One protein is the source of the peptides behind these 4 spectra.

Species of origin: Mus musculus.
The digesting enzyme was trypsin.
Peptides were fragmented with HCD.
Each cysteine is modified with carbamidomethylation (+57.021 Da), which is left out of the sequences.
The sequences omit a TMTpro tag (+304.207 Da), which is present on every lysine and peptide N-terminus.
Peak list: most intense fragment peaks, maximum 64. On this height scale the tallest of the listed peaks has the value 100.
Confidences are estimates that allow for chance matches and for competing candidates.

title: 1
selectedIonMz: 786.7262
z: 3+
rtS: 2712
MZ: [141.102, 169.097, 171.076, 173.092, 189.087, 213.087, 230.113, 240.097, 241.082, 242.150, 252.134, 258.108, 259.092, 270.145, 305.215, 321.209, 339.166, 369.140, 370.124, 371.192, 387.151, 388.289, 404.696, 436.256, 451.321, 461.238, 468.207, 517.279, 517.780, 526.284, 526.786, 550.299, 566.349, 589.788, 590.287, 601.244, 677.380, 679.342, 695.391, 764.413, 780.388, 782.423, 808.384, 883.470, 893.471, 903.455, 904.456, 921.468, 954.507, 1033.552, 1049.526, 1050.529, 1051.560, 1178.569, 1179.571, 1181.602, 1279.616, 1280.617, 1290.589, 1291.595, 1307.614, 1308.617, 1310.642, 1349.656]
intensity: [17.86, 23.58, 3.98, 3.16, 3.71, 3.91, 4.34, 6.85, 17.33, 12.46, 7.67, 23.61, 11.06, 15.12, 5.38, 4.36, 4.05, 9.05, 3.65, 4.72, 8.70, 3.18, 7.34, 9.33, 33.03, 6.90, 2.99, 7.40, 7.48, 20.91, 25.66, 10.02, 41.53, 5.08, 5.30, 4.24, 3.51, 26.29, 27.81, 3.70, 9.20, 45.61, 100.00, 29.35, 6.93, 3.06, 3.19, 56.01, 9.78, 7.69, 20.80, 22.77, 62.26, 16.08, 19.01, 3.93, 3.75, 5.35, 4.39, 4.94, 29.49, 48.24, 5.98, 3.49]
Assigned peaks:
b4	808.38
y7	1051.56
b5	921.47
y4	782.42
y2	566.35
y1	451.32
b8	1307.61
y5	883.47
y3	695.39
b3	679.34
y7^2+i	526.79
internal QE	258.11
internal PA	169.10
b6+i	1050.53
y7^2	526.28
b6	1049.53
b7+i	1179.57
internal PA-28	141.10
internal EE-18	241.08
b7	1178.57
internal PAT	270.15
internal IQ	242.15
internal EE	259.09
b2	550.30
y6	954.51
b1	436.26
a4	780.39
internal QEE-18	369.14
internal QEE	387.15
y7-18	1033.55
internal PAT-18	252.13
y7-18^2+i	517.78
y7-18^2	517.28
a5	893.47
internal QE-18	240.10
intact tag	305.22
a8+i	1280.62
b8-17+i	1291.60
internal EIQ	371.19
b8-17	1290.59
internal QE-28	230.11
internal PATSED	601.24
internal TS-18	171.08
a8	1279.62
internal TS	189.09
y4-18	764.41
y3-18	677.38
b5-18+i	904.46
internal AT	173.09
b5-18	903.46
Hits:
* MNEEIQEEPATSEDK (prob. 0.99)

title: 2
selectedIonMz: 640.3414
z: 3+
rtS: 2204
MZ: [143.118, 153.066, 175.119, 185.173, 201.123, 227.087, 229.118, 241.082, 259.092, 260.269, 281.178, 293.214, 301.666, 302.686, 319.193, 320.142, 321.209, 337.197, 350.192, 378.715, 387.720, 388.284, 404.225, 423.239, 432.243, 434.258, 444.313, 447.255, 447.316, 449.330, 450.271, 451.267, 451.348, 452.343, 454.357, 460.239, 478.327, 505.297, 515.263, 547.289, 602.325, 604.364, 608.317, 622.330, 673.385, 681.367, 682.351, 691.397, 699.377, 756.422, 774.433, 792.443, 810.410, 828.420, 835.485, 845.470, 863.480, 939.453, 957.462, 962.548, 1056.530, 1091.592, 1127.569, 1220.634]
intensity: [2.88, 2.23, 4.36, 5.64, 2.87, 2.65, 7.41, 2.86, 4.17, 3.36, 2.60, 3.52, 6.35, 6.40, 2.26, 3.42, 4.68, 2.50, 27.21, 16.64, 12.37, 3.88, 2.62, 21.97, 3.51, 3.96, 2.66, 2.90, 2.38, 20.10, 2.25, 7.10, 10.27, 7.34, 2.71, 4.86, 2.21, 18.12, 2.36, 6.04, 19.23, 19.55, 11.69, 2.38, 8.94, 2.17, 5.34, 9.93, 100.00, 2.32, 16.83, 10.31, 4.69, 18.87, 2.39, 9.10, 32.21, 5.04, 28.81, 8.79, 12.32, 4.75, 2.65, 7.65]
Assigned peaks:
y6	699.38
b6	863.48
y8	957.46
y6^2	350.19
b3	604.36
y5	602.33
y7	828.42
b2	505.30
b5-18	774.43
y9	1056.53
b5	792.44
b4	691.40
b6-18	845.47
b4-18	673.39
b7	962.55
b9	1220.63
internal VE	229.12
y5^2	301.67
y6-17	682.35
y8-18	939.45
b8	1091.59
y7-18	810.41
y1	175.12
internal EE	259.09
b1	434.26
internal VE-28	201.12
internal EE-18	241.08
y10	1127.57
y3	404.23
a6	835.49
y6-18	681.37
Hits:
* EAVSTAVEEPPTTQR (prob. 0.99)

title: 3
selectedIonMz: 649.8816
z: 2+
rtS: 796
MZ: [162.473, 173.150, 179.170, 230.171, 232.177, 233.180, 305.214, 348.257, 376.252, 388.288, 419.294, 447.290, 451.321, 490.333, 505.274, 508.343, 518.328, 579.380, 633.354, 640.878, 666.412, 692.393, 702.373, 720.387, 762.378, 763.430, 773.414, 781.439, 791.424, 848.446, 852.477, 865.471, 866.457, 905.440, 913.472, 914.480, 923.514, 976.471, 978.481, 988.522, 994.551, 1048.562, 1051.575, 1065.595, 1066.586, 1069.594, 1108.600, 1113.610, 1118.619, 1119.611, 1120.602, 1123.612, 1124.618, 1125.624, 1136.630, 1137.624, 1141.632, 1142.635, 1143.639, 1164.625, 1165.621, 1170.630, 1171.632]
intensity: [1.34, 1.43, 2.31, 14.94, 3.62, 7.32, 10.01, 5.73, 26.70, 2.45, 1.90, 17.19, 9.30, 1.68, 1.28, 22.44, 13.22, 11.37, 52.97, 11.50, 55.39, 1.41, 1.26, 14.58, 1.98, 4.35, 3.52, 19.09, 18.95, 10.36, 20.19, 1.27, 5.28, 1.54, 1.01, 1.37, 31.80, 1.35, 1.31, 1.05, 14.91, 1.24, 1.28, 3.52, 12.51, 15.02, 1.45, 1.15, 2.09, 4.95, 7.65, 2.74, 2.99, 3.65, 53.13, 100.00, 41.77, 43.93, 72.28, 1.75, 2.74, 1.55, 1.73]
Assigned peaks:
y4	666.41
b4	633.35
y7	923.51
b1	376.25
y2	508.34
y6	852.48
y5	781.44
b6	791.42
b2	447.29
b5	720.39
b3	518.33
prec-18^2	640.88
y3	579.38
b7	848.45
intact tag	305.21
y1	451.32
a1	348.26
y5-18	763.43
b6-18	773.41
a2	419.29
a3	490.33
a5	692.39
b5-18	702.37
Hits:
* AAADSAGK (prob. 0.99)

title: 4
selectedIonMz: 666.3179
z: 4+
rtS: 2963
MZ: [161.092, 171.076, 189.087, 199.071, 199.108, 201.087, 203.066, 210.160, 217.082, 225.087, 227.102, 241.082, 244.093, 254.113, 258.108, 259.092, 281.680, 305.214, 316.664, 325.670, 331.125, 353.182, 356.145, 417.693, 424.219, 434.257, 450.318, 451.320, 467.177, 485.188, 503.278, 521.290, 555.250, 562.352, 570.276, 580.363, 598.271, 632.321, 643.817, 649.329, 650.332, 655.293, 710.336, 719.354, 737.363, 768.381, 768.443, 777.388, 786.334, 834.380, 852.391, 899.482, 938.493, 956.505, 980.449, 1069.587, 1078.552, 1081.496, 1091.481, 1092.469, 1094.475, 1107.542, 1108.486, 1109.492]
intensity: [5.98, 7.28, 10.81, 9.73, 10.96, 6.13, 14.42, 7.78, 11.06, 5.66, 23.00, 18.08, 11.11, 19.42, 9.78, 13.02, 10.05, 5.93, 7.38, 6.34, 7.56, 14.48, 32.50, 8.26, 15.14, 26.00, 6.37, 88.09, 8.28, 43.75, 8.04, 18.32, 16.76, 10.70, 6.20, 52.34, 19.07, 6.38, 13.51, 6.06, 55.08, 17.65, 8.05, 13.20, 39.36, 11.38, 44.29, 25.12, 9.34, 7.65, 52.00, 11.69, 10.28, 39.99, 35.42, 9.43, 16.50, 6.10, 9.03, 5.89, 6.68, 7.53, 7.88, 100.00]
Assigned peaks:
b7	1109.49
y1	451.32
b3	650.33
y2	580.36
b5	852.39
y4	768.44
internal EPEE	485.19
y6	956.51
b4	737.36
b6	980.45
internal EPE	356.15
b1	434.26
y11^2	777.39
internal EP	227.10
internal PEEEI	598.27
b2	521.29
internal EE-18	241.08
internal PEEEIG	655.29
internal SD	203.07
b4-18	719.35
internal EE	259.09
y5	899.48
y11-18^2	768.38
internal DQ	244.09
internal SE	217.08
internal EP-28	199.11
internal TS	189.09
y2-18	562.35
y6-18	938.49
y2-18^2	281.68
internal QE	258.11
internal SE-18	199.07
y7	1069.59
b7-18	1091.48
b2-18	503.28
b5-18	834.38
internal SDQ	331.13
internal TS-18	171.08
b3-18	632.32
a7	1081.50
internal TS-28	161.09
intact tag	305.21
b7-17	1092.47
Hits:
* ESESDQEPEEEIGMTSEK (prob. 0.99)

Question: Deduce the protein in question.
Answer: Ankyrin-2 (Ank2, Q8C8R3).